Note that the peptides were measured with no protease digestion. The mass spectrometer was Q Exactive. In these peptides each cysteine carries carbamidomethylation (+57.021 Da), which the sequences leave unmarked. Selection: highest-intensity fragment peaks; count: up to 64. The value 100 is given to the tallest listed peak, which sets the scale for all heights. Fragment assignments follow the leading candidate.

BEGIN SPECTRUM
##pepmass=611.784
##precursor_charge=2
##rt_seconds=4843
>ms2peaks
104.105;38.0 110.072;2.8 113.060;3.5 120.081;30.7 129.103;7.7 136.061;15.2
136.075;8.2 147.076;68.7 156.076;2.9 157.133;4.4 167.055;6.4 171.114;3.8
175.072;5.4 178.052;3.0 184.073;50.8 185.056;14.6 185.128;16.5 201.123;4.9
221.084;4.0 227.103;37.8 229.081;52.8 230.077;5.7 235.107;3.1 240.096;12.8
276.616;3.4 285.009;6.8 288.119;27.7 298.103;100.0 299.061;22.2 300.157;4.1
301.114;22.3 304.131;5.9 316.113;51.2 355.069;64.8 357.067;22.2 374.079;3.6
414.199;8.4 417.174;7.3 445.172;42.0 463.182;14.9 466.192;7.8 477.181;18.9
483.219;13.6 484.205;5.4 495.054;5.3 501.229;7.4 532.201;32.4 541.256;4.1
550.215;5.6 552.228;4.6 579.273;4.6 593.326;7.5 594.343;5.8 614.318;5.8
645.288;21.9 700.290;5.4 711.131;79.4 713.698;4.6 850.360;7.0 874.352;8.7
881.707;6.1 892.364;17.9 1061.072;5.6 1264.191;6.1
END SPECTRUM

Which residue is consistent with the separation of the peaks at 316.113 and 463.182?
A gap of 147.069 fits phenylalanine (F), residue mass 147.068.

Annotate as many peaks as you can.
120.081 = immonium F, 147.076 = y2, 157.133 = internal AL-CO, 185.128 = internal AL, 201.123 = internal SL, 229.081 = b2, 230.077 = internal ND, 235.107 = internal SF, 288.119 = a3, 298.103 = b3-H2O, 300.157 = internal DAL, 301.114 = internal NDA, 316.113 = b3, 414.199 = internal LNDA, 445.172 = b4-H2O, 463.182 = b4, 532.201 = b5-H2O, 550.215 = b5, 645.288 = b6-H2O, 874.352 = b8-H2O, 892.364 = b8

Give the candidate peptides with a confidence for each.
1. (+42.01)-ADSFSLNDALAG (99%)

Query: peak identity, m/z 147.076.
The ion y2 gives the peak at m/z 147.076; it corresponds to the last 2 residues (AG), charge 1+.